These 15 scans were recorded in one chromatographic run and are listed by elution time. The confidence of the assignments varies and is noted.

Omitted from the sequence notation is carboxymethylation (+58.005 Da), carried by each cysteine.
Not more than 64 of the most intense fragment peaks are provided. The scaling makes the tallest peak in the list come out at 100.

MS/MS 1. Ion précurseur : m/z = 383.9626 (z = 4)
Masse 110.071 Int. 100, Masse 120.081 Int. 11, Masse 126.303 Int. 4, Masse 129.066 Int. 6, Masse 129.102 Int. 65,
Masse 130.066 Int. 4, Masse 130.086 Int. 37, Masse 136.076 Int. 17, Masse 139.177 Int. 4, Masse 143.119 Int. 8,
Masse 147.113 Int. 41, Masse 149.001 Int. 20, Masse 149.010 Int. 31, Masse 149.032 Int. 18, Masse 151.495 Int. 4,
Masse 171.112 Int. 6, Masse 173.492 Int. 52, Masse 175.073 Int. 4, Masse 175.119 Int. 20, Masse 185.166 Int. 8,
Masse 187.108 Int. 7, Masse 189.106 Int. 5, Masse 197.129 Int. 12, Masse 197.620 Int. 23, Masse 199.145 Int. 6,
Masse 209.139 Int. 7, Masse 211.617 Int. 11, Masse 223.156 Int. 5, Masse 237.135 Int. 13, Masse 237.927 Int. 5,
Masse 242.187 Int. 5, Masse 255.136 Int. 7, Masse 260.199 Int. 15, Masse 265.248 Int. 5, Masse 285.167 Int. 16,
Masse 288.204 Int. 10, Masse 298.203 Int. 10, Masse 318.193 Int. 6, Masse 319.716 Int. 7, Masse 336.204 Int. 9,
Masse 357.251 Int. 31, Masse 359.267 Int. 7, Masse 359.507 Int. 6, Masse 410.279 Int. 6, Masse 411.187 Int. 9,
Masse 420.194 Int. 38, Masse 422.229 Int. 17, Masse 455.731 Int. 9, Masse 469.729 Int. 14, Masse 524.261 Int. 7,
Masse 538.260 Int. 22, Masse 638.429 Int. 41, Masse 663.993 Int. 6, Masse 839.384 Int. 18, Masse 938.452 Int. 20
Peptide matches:
#1 RQHSSQDVHVVLK: 0.99
Matched peaks: 110.071 imm. H | 129.102 y1-H2O+ | 130.086 y1-NH3+ | 147.113 y1+ | 175.073 SS internal | 199.145 VV internal | 209.139 VH-CO internal | 211.617 b3++ | 237.135 VH internal | 242.187 y2-H2O+ | 255.136 b4++ | 260.199 y2+ | 285.167 b2+ | 298.203 y5++ | 336.204 VHV internal | 359.267 y3+ | 411.187 b7-H2O++ | 420.194 b7++ | 422.229 b3+ | 469.729 b8++ | 538.260 b9++ | 839.384 b7+ | 938.452 b8+

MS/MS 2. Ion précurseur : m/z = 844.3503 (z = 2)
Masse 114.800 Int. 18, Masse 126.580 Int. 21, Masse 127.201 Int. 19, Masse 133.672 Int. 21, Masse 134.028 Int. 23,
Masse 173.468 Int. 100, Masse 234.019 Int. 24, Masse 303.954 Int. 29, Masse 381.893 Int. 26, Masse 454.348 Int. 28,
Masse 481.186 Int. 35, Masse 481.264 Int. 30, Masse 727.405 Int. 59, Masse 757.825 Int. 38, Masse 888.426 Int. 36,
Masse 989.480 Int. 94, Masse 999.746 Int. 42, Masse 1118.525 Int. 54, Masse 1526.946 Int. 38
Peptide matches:
#1 SSCSFETCPRPTEK: 0.90
Matched peaks: 727.405 y6+ | 888.426 y7+ | 989.480 y8+ | 1118.525 y9+

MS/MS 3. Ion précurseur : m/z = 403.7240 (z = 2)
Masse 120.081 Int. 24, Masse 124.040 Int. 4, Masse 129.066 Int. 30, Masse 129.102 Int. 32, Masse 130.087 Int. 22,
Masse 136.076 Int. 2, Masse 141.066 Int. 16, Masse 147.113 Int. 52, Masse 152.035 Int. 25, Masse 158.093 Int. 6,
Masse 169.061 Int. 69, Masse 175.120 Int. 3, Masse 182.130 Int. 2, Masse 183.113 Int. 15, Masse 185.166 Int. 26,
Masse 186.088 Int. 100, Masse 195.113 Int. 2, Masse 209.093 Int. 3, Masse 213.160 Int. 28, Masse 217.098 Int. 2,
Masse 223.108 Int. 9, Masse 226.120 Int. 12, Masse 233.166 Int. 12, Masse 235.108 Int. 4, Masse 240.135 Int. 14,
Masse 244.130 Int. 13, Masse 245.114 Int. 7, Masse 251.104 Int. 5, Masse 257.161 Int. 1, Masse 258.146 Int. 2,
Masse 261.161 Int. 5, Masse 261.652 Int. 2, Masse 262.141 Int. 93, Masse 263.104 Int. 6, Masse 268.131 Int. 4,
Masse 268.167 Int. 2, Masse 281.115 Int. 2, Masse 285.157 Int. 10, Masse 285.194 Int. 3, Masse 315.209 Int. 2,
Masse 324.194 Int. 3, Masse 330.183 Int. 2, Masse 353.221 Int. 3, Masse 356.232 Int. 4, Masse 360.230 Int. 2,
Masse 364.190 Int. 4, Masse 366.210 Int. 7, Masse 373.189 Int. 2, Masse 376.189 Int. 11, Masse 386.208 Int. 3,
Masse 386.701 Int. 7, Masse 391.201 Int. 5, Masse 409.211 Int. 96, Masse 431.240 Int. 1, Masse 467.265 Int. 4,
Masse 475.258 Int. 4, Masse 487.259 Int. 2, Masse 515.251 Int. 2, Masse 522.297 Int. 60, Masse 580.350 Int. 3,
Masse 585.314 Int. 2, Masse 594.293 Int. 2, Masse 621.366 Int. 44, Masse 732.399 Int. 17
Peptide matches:
#1 GQVLFDK: 0.99
Matched peaks: 120.081 imm. F | 129.102 y1-H2O+ | 130.087 y1-NH3+ | 147.113 y1+ | 158.093 a2+ | 169.061 b2-NH3+ | 185.166 VL-CO internal | 186.088 b2+ | 213.160 VL internal | 233.166 LF-CO internal | 235.108 FD-CO internal | 244.130 y2-H2O+ | 245.114 y2-NH3+ | 257.161 a3+ | 261.161 LF internal | 261.652 y4++ | 262.141 y2+ | 263.104 FD internal | 268.131 b3-NH3+ | 285.157 b3+ | 360.230 VLF internal | 366.210 y6-H2O++ | 376.189 LFD internal | 391.201 y3-H2O+ | 409.211 y3+ | 475.258 VLFD internal | 522.297 y4+ | 621.366 y5+ | 732.399 y6-NH3+

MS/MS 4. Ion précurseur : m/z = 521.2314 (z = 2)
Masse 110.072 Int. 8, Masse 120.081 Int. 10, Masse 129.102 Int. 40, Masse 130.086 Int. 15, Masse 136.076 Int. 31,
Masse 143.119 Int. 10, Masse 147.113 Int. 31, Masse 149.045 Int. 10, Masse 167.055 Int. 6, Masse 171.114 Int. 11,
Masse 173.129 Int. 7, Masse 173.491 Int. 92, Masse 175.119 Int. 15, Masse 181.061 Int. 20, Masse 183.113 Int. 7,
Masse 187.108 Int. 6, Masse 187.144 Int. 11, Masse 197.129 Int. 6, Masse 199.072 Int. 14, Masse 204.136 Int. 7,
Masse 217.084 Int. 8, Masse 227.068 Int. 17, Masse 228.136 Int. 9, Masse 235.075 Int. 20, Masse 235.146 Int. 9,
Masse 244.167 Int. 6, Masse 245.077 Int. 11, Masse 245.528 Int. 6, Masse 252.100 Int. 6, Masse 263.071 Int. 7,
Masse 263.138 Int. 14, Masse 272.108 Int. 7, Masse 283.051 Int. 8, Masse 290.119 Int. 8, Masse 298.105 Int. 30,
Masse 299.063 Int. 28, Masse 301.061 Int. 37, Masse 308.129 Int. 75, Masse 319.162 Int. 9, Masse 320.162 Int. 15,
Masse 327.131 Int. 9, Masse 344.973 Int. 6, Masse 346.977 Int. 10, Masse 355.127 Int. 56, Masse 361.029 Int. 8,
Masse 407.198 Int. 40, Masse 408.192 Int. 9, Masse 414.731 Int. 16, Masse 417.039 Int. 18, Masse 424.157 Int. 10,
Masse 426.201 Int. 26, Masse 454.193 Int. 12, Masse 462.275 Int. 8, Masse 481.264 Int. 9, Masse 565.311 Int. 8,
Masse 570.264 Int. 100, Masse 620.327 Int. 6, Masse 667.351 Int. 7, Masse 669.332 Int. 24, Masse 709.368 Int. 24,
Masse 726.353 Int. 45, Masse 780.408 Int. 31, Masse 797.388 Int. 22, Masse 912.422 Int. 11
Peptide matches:
#1 EDAGVYVCK: 0.99
Matched peaks: 129.102 y1-H2O+ | 130.086 y1-NH3+ | 136.076 imm. Y | 147.113 y1+ | 217.084 a2+ | 227.068 b2-H2O+ | 228.136 AGV internal | 235.146 VY-CO internal | 245.077 b2+ | 263.138 VY internal | 290.119 y2-H2O+ | 298.105 b3-H2O+ | 308.129 y2+ | 320.162 GVY internal | 355.127 b4-H2O+ | 407.198 y3+ | 424.157 YVC internal | 454.193 b5-H2O+ | 570.264 y4+ | 669.332 y5+ | 726.353 y6+ | 797.388 y7+ | 912.422 y8+

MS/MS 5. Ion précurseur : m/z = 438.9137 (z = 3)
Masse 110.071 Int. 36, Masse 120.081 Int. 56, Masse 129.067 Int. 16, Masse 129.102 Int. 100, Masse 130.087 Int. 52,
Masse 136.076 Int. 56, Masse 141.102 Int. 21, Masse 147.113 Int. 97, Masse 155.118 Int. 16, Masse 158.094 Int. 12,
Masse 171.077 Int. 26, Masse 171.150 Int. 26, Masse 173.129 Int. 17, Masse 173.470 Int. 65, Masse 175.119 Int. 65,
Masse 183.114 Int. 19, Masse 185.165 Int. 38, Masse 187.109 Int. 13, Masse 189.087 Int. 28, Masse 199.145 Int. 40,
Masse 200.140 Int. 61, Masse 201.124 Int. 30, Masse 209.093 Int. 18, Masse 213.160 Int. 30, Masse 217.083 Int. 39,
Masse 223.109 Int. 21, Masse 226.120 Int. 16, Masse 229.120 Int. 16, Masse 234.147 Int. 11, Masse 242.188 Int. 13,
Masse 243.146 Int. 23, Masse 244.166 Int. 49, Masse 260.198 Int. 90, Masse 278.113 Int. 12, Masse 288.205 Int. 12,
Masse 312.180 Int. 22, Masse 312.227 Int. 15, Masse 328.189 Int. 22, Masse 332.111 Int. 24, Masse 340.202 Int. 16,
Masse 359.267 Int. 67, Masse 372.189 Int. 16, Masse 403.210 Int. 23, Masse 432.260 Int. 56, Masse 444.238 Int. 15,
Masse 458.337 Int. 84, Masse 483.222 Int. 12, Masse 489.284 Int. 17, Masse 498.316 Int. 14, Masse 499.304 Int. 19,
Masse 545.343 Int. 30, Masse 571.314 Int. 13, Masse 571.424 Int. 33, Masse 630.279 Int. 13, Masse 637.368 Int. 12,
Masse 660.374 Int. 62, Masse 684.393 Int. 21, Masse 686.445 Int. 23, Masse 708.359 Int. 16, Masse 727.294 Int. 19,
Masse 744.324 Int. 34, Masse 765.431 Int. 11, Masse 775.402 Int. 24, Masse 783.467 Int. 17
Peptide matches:
#1 NKEQEDIVVLK: 0.99
Matched peaks: 129.102 y1-H2O+ | 130.087 y1-NH3+ | 147.113 y1+ | 226.120 b2-NH3+ | 242.188 y2-H2O+ | 243.146 b2+ | 260.198 y2+ | 312.227 IVV internal | 328.189 DIV internal | 359.267 y3+ | 372.189 b3+ | 458.337 y4+ | 483.222 b4-NH3+ | 571.424 y5+ | 686.445 y6+ | 727.294 b6-NH3+ | 744.324 b6+

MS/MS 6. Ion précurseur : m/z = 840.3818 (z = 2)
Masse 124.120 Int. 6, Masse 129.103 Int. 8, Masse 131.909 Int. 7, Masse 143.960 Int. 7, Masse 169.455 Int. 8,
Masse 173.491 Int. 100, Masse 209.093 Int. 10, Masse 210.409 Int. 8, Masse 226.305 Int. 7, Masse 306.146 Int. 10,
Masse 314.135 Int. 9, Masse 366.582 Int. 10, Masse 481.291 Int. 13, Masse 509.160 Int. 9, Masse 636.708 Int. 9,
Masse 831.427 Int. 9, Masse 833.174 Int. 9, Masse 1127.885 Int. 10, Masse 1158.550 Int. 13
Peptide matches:
#1 [Gln->pyro-Glu]-QPPSEGPSNYDSYKK: 0.60
#2 other: 0.40
Matched peaks: 129.103 y1-H2O+ | 209.093 b2+ | 306.146 b3+ | 1158.550 y10+

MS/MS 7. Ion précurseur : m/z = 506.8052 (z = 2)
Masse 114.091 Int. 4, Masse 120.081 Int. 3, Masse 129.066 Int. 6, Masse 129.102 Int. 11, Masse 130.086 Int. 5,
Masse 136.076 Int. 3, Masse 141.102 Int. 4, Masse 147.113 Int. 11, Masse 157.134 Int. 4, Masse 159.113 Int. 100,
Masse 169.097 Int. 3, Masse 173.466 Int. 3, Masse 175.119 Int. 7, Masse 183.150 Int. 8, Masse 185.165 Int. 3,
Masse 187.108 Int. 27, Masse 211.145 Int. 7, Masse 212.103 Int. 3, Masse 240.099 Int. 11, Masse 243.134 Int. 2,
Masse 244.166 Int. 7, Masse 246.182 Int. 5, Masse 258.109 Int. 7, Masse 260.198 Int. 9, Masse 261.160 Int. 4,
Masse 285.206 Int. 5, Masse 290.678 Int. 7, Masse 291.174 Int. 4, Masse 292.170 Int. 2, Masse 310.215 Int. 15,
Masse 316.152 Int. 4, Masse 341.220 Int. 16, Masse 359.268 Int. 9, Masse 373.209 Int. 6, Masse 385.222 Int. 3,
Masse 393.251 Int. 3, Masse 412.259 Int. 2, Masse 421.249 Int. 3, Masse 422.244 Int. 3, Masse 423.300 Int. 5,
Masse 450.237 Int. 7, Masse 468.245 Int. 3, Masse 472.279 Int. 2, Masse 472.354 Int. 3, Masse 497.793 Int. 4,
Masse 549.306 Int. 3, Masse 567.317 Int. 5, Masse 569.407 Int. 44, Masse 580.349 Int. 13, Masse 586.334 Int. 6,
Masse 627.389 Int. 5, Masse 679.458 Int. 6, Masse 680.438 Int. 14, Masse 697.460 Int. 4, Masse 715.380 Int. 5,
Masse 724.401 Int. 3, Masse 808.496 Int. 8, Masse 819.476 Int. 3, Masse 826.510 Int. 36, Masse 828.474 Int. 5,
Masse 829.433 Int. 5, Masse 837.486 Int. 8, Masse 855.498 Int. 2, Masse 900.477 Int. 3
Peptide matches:
#1 SVEQPIVLK: 0.99
Matched peaks: 129.102 y1-H2O+ | 130.086 y1-NH3+ | 147.113 y1+ | 159.113 a2+ | 169.097 b2-H2O+ | 183.150 PI-CO internal | 187.108 b2+ | 211.145 PI internal | 240.099 EQ-H2O internal | 258.109 EQ internal | 260.198 y2+ | 285.206 y5++ | 310.215 PIV internal | 316.152 b3+ | 359.268 y3+ | 423.300 PIVL internal | 468.245 EQPI internal | 472.354 y4+ | 569.407 y5+ | 680.438 y6-NH3+ | 697.460 y6+ | 808.496 y7-H2O+ | 826.510 y7+

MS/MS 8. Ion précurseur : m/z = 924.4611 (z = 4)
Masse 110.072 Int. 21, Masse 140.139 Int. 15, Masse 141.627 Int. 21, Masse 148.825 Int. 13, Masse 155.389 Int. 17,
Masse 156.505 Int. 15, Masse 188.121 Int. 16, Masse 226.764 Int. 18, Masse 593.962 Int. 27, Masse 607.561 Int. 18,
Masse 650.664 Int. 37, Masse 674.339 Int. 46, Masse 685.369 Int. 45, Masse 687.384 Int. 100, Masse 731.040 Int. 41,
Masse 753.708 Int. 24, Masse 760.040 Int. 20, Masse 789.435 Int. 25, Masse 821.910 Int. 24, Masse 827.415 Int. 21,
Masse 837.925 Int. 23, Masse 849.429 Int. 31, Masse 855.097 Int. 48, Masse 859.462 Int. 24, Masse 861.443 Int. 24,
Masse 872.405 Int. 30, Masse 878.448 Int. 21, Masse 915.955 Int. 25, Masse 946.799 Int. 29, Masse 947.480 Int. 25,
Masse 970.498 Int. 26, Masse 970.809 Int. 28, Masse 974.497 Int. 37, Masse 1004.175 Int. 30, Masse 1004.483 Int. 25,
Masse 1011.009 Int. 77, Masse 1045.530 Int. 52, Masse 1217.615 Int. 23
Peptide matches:
#1 RNVLSDSRPAM[Oxidation]APGSSHLGAPASTTTAADATPSGSLAR: 0.90
Matched peaks: 110.072 imm. H | 593.962 b17+++ | 650.664 b19+++ | 674.339 b20+++ | 685.369 b6+ | 687.384 y7+ | 821.910 b16++ | 837.925 y18++ | 859.462 y9+ | 974.497 y10+ | 1004.175 y32+++ | 1011.009 b20++ | 1045.530 y11+ | 1217.615 y13+

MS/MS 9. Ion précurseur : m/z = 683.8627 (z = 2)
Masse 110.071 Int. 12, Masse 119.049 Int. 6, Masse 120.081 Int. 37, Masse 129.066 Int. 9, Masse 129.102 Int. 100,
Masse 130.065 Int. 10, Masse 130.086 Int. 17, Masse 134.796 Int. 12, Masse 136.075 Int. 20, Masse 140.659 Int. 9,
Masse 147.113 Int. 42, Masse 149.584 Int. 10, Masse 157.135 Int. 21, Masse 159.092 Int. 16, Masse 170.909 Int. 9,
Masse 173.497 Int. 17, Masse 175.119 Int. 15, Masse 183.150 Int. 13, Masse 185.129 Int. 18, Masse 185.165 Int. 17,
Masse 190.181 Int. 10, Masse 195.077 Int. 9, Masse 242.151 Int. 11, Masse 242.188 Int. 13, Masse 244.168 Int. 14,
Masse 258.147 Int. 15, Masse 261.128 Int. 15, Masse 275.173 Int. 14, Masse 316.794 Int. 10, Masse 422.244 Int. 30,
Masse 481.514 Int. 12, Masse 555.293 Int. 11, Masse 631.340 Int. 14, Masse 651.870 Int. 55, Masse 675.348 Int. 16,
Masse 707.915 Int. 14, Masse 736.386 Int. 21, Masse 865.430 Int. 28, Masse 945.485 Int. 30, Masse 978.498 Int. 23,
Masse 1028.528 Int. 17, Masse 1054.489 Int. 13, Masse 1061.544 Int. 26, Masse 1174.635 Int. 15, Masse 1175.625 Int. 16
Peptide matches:
#1 KLM[Oxidation]LEWQFQK: 0.99
Matched peaks: 120.081 imm. F | 129.102 y1-H2O+ | 130.086 y1-NH3+ | 147.113 y1+ | 159.092 imm. W | 242.188 b2+ | 258.147 y2-NH3+ | 275.173 y2+ | 422.244 y3+ | 631.340 b5+ | 651.870 prec-CH4SO++ | 675.348 prec-NH3++ | 736.386 y5+ | 865.430 y6+ | 945.485 b7+ | 978.498 y7+ | 1061.544 y8-CH4SO+ | 1174.635 y9-CH4SO+

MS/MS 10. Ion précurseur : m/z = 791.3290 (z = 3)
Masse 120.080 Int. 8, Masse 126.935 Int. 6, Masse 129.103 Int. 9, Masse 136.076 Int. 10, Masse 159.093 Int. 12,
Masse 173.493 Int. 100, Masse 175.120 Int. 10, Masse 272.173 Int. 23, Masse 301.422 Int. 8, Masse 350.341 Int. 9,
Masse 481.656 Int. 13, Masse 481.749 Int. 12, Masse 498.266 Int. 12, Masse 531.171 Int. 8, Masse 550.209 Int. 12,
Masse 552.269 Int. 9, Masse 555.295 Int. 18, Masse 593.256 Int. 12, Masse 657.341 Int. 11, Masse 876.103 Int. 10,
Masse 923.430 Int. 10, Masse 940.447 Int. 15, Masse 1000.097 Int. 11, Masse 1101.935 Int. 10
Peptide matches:
#1 ATGQVCHALCSPEGCWGPEPR: 0.90
Matched peaks: 159.093 imm. W | 175.120 y1+ | 272.173 y2+ | 498.266 y4+ | 555.295 y5+ | 593.256 y10++

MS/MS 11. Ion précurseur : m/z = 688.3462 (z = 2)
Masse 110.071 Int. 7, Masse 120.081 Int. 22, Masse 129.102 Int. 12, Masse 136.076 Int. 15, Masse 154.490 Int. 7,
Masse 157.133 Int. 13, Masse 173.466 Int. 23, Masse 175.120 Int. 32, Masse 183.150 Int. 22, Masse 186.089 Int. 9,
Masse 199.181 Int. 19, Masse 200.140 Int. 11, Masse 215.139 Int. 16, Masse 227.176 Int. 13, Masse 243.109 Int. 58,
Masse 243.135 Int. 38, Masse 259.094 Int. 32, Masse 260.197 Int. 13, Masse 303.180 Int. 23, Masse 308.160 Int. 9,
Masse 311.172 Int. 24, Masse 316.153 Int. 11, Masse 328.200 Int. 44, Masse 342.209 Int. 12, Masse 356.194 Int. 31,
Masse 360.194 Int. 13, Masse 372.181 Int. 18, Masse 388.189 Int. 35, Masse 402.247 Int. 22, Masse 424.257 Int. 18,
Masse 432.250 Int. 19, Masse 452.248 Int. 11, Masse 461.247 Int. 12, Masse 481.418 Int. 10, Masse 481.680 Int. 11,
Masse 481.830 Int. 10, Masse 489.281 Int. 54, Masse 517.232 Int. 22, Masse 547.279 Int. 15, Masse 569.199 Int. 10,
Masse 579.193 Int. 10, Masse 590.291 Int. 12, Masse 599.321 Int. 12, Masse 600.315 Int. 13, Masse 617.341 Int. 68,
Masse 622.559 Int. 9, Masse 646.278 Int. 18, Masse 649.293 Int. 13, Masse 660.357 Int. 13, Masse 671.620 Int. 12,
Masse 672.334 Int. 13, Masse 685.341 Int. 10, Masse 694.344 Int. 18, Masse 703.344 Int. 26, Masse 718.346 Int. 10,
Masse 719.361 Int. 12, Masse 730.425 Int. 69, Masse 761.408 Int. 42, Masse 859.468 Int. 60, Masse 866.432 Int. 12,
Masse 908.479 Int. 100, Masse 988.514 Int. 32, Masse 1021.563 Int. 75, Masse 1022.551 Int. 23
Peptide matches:
#1 [Gln->pyro-Glu]-QYLEELQSVQR: 0.99
Matched peaks: 136.076 imm. Y | 175.120 y1+ | 303.180 y2+ | 360.194 a3+ | 372.181 LEE internal | 388.189 b3+ | 402.247 y3+ | 489.281 y4+ | 517.232 b4+ | 600.315 y5-NH3+ | 617.341 y5+ | 646.278 b5+ | 730.425 y6+ | 859.468 y7+ | 988.514 y8+
Apparently also in the isolation window: AGNILFTLDGDIK, 2+, precursor 688.87. Ions: 243.109 b3+ | 260.197 y2+ | 356.194 b4+ | 432.250 y4+ | 547.279 y5+ | 660.357 y6+ | 761.408 y7+ | 908.479 y8+ | 1021.563 y9+

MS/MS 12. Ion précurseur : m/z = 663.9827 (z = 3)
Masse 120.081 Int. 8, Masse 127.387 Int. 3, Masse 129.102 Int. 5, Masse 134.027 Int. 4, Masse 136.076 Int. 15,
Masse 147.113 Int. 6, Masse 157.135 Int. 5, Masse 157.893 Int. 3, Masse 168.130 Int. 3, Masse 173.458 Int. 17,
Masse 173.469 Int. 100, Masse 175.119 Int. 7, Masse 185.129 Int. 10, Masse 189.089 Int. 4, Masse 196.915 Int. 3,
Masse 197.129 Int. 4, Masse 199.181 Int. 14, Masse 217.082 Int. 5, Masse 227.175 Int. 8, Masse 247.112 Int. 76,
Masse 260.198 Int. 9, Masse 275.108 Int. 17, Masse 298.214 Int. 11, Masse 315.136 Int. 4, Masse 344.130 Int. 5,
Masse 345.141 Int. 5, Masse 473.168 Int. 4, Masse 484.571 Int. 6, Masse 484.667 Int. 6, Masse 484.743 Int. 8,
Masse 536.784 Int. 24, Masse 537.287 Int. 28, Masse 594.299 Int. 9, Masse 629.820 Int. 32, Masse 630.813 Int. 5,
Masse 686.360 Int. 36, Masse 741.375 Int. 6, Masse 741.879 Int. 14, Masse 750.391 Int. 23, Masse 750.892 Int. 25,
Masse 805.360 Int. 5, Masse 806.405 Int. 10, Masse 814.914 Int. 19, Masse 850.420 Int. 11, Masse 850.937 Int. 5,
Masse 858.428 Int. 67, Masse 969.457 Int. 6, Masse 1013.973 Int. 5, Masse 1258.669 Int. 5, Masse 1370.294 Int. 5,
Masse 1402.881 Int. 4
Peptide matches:
#1 CLSEQIADAYSSFRSVR: 0.99
Matched peaks: 120.081 imm. F | 134.027 a1+ | 136.076 imm. Y | 157.135 IA-CO internal | 175.119 y1+ | 185.129 IA internal | 189.089 SE-CO internal | 217.082 SE internal | 247.112 a2+ | 275.108 b2+ | 344.130 b3-H2O+ | 345.141 SEQ internal | 536.784 y9++ | 537.287 y9++ 13C | 594.299 y10++ | 629.820 y11++ | 686.360 y12++ | 741.879 y13-NH3++ | 750.391 y13++ | 750.892 y13++ 13C | 806.405 y14-NH3++ | 814.914 y14++ | 858.428 y15++

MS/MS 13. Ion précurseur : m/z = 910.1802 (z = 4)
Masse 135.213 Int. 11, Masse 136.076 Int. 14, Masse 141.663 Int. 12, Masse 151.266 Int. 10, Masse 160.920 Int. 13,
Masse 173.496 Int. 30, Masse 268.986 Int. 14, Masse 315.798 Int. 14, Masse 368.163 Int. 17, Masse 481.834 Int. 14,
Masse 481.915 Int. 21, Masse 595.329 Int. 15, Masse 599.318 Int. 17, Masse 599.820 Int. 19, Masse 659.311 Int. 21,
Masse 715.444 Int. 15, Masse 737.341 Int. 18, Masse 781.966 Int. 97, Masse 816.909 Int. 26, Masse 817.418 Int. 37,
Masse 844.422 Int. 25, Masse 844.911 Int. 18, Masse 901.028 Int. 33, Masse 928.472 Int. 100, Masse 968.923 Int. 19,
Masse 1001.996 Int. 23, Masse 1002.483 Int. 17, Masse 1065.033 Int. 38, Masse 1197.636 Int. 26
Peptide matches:
#1 YLVHCLQSELNNYM[Oxidation]PAFLDDPEENSLQRPK: 0.60
#2 other: 0.40
Matched peaks: 136.076 imm. Y | 599.318 y10++ | 599.820 y10++ 13C | 659.311 PAFLDD internal | 844.422 y14++ | 928.472 y16++ | 1001.996 y17++ | 1002.483 b8+ | 1197.636 y10+

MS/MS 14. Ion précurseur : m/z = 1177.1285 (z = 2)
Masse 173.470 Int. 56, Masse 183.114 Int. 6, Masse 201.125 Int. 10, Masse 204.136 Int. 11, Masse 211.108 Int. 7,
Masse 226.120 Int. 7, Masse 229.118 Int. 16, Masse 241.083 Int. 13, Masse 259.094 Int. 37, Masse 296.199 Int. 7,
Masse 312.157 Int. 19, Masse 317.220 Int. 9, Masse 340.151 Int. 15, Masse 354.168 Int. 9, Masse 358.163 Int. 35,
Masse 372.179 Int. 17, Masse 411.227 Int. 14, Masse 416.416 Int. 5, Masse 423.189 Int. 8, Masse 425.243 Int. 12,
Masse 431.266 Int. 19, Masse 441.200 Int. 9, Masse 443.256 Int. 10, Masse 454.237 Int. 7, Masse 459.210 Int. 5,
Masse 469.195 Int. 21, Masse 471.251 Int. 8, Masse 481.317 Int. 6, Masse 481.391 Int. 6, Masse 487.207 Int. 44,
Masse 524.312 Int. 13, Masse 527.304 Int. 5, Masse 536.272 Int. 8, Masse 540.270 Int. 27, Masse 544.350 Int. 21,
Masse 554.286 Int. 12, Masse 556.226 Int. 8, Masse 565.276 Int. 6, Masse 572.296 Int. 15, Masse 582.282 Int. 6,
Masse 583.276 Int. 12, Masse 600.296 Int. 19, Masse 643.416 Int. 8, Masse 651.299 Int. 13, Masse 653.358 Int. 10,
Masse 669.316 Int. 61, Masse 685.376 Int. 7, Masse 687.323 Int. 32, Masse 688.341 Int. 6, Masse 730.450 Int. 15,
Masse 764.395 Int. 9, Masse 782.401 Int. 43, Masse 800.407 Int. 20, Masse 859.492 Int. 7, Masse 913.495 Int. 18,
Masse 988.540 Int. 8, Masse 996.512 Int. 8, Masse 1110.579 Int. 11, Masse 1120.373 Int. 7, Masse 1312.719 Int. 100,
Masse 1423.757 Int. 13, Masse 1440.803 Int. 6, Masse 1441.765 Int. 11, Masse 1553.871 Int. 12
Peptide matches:
#1 EVEEISLLQPQVEESVLNLGK: 0.99
Matched peaks: 201.125 a2+ | 204.136 y2+ | 211.108 b2-H2O+ | 226.120 QP internal | 229.118 b2+ | 241.083 EE-H2O internal | 259.094 EE internal | 317.220 y3+ | 340.151 b3-H2O+ | 354.168 EEI-H2O internal | 358.163 b3+ | 372.179 EEI internal | 431.266 y4+ | 443.256 EISL internal | 459.210 a4+ | 469.195 b4-H2O+ | 471.251 VEEI internal | 487.207 b4+ | 544.350 y5+ | 572.296 a5+ | 582.282 b5-H2O+ | 583.276 PQVEE internal | 600.296 b5+ | 643.416 y6+ | 669.316 b6-H2O+ | 687.323 b6+ | 730.450 y7+ | 782.401 b7-H2O+ | 800.407 b7+ | 859.492 y8+ | 913.495 b8+ | 988.540 y9+ | 1312.719 y12+ | 1423.757 y13-NH3+ | 1553.871 y14+

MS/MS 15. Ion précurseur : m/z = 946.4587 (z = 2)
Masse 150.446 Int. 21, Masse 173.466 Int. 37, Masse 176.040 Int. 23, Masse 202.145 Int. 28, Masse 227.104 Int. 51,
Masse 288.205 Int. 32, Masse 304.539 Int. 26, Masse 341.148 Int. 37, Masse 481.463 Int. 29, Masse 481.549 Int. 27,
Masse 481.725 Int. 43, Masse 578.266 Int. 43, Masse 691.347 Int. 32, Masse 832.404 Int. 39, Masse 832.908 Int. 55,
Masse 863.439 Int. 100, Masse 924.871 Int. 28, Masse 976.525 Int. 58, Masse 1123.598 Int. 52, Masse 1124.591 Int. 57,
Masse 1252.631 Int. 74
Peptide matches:
#1 IDPENAEFLTALCELR: 0.99
Matched peaks: 227.104 PE internal | 288.205 y2+ | 341.148 PEN internal | 578.266 y4+ | 691.347 y5+ | 832.404 y14++ | 832.908 y14++ 13C | 863.439 y7+ | 976.525 y8+ | 1123.598 y9+ | 1252.631 y10+

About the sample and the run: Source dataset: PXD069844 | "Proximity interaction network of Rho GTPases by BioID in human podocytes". organism=Homo sapiens. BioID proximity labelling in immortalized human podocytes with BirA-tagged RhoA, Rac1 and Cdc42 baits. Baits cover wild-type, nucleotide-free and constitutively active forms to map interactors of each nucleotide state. Doxycycline-induced BirA-Rho GTPase, 50 uM biotin 16 h, RIPA lysis, streptavidin pulldown, gel stacking band, trypsin digestion, nanoLC 3 h gradient, Orbitrap Fusion HCD, Mascot search. Sample details: material: immortalized podocytes, streptavidin pulldown; treatment: BioID bait Rac1; genotype: wild type. Digestion of the proteins employed trypsin. Mass spectrometer used: Orbitrap Fusion.